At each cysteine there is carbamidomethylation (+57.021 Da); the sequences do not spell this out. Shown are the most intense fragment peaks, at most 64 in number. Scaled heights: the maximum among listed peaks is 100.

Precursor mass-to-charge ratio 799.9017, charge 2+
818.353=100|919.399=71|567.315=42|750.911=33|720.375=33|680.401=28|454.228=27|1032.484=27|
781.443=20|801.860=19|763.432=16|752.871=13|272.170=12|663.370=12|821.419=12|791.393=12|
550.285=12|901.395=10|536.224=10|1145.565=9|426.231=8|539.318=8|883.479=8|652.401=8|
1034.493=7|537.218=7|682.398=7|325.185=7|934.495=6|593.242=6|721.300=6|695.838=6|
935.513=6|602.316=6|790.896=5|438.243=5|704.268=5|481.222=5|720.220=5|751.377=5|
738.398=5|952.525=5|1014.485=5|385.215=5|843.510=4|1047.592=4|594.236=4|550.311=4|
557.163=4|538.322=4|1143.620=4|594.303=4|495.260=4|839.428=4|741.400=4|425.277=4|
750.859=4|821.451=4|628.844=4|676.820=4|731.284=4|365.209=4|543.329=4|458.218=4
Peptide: PLNELLTPQGPS(ph)PR
Chance of being right: 99%
Could also be: none
Modified residues: phosphorylation on S12
Chemical formula: C67H112N19O24P
Calculated monoisotopic mass: 1597.7865 Da
Precursor error: +1.5 ppm
Explained intensity: 74%
Bond coverage: 10 of 13
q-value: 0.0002
Source protein: Serine/threonine-protein kinase A-Raf (ARAF, P10398)
Residues the ladder does not order: L2-N3, P11-S12, P13-R14
Peak annotations:
m/z 818.35: y7
m/z 919.40: y8
m/z 567.32: b5
m/z 750.91: precursor-H3PO4++
m/z 720.38: y7-H3PO4
m/z 680.40: b6
m/z 454.23: b4
m/z 1032.48: y9
m/z 781.44: b7
m/z 763.43: b7-H2O
m/z 272.17: y2
m/z 663.37: b6-NH3
m/z 821.42: y8-H3PO4
m/z 550.29: b5-NH3
m/z 901.40: y8-H2O
m/z 536.22: y4
m/z 1145.57: y10
m/z 426.23: a4
m/z 539.32: a5
m/z 652.40: a6
m/z 325.19: b3
m/z 593.24: y5
m/z 721.30: y6
m/z 790.90: precursor-H2O++
m/z 438.24: y4-H3PO4
m/z 704.27: y6-NH3
m/z 751.38: y13++
m/z 1047.59: y10-H3PO4
m/z 425.28: internal LLTP

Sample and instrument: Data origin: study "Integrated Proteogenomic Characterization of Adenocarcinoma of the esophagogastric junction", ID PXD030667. The origin of the sample is Homo sapiens. The digest was prepared with trypsin. Run on autoflex.